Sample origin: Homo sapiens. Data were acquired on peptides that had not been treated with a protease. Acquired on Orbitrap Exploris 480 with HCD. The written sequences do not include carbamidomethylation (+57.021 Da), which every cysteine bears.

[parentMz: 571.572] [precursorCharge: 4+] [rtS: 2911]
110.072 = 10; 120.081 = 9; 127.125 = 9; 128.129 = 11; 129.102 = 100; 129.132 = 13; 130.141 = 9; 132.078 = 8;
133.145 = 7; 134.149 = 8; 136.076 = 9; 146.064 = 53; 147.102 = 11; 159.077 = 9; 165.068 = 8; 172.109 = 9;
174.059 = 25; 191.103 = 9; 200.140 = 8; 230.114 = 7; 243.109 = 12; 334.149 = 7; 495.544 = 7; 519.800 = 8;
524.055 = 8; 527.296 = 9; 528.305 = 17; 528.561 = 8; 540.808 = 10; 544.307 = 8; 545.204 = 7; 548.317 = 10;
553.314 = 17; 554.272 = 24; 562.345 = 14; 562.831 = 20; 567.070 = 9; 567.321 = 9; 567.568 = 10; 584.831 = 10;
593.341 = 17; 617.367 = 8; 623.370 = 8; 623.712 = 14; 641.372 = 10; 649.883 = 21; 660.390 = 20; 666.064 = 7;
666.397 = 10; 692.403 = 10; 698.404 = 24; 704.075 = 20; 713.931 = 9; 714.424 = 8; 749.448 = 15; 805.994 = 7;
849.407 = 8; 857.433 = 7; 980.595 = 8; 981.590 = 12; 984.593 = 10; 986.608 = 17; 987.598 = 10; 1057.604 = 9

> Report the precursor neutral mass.
The m/z less the proton mass (1.00728), all multiplied by 4, is 2282.259 Da.

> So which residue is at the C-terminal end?
Alanine, written A.

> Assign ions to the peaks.
y2 +TA = 191.103; y11 = 1057.604; y12²⁺ +Q = 593.341; y13²⁺ +L = 649.883; y14²⁺ +K = 713.931; y15²⁺ +A = 749.448; y16²⁺ +L = 805.994; y18³⁺ +EK = 623.370; y19³⁺ +Q = 666.064; y20³⁺ +N = 704.075; b1 +(+42.01)-M = 174.059; b4 +NQE = 545.204; b7 +KLA = 857.433; b19³⁺ = 698.404; y3-H2O = 230.114; y12-NH3²⁺ = 584.831; y13-NH3²⁺ = 641.372; a1 = 146.064; p-H2O⁴⁺ = 567.070; p-NH3⁴⁺ = 567.321; p-NH3⁴⁺ isotope = 567.568; y19³⁺ isotope = 666.397

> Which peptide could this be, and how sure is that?
(+42.01)-MNQEKLAKLQAQVRIGGKGTA
Confidence: 99%

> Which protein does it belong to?
Transcription factor BTF3 (BTF3, P20290), residues 50 to 70 (other genes whose proteins hold it: 1).

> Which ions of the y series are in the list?
y2, y11, y12, y13, y14, y15, y16, y18, y19 and y20.